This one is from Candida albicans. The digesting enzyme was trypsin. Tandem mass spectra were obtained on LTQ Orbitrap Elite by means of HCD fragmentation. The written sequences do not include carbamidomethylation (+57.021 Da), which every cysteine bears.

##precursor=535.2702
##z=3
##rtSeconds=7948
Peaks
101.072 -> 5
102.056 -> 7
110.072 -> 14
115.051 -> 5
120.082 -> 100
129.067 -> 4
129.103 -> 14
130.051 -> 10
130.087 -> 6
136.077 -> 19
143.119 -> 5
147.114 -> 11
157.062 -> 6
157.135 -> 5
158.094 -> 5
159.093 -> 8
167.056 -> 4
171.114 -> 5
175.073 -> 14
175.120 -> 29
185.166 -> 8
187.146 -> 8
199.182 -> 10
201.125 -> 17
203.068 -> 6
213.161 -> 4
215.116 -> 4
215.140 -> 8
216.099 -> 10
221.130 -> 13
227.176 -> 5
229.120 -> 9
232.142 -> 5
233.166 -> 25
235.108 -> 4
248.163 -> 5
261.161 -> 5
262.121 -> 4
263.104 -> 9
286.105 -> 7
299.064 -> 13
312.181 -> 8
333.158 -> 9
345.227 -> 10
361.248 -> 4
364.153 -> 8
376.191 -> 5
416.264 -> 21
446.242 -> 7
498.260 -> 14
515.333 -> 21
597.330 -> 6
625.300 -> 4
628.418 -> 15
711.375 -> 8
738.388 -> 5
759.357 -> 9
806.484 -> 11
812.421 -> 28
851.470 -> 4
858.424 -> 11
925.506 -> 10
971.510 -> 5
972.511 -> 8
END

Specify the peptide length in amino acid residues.
13 amino acid residues.

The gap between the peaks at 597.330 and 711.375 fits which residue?
Gap: 114.045 | Match: asparagine (N) | Residue mass: 114.043

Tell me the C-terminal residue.
Arginine, written R.

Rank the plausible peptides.
DSTFDLITNVWHR (99%)

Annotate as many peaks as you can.
  110.072 imm(H)
  120.082 imm(F)
  158.094 y1-NH3
  159.093 imm(W)
  175.073 a2
  175.120 y1
  203.068 b2
  286.105 b3-H2O
  312.181 y2
  364.153 int(TFD)
  376.191 int(FDL)
  498.260 y3
  597.330 y4
  711.375 y5
  812.421 y6
  925.506 y7

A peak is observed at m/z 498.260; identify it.
At m/z 498.260: y3, corresponding to the last 3 residues (WHR), charge 1+.